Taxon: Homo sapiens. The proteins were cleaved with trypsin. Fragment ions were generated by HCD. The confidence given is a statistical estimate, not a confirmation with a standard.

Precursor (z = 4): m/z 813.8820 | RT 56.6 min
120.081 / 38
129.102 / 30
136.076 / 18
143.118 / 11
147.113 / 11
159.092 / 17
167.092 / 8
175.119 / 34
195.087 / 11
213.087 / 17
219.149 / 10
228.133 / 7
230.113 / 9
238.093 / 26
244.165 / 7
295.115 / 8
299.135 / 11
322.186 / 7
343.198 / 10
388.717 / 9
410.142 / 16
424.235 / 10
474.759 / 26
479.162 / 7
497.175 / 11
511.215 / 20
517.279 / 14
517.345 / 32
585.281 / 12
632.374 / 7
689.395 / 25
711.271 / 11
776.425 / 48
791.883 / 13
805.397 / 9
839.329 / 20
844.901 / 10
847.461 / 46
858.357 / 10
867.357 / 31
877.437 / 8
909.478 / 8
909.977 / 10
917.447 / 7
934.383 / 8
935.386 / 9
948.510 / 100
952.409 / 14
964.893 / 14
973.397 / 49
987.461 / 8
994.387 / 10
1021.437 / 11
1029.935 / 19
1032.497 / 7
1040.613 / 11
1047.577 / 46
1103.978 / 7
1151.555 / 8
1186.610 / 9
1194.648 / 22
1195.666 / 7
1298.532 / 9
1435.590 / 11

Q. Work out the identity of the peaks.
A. 175.119 is y1 +R, 517.345 is y4 +KTI, 632.374 is y5 +D, 689.395 is y6 +G, 776.425 is y7 +S, 388.717 is y7++, 847.461 is y8 +A, 424.235 is y8++, 948.510 is y9 +T, 474.759 is y9++, 1047.577 is y10 +V, 1194.648 is y11 +F, 909.478 is y17++, 805.397 is y21+++, 238.093 is b2 +(+43.01)-GH, 295.115 is b3 +G, 410.142 is b4 +D, 497.175 is b5 +S, 711.271 is b7 +VD, 839.329 is b8 +Q, 952.409 is b9 +L, 1298.532 is b11 +C(+57.02)W, 1435.590 is b12 +H, 867.357 is b15++ +PSN, 973.397 is b17++ +PD, 1029.935 is b18++ +L, 479.162 is b5-H2O, 935.386 is b9-NH3, 858.357 is b15-H2O++, 964.893 is b17-NH3++, 167.092 is internal-HG-CO, 195.087 is internal-HG, 213.087 is internal-PD, 299.135 is internal-PSN, 511.215 is internal-PSNPD, 120.081 is imm F, 159.092 is imm W, 909.977 is y17++ iso1

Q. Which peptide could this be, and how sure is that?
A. (+43.01)-GHGDSVDQLC(+57.02)WHPSNPDLFVTASGDKTIR (very strong)

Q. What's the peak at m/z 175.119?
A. At m/z 175.119: y1, corresponding to the last residue (R), charge 1+.

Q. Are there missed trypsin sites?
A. Missed sites: 1, after K26.

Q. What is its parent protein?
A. THO complex subunit 3 (THOC3, Q96J01), residues 97 to 125.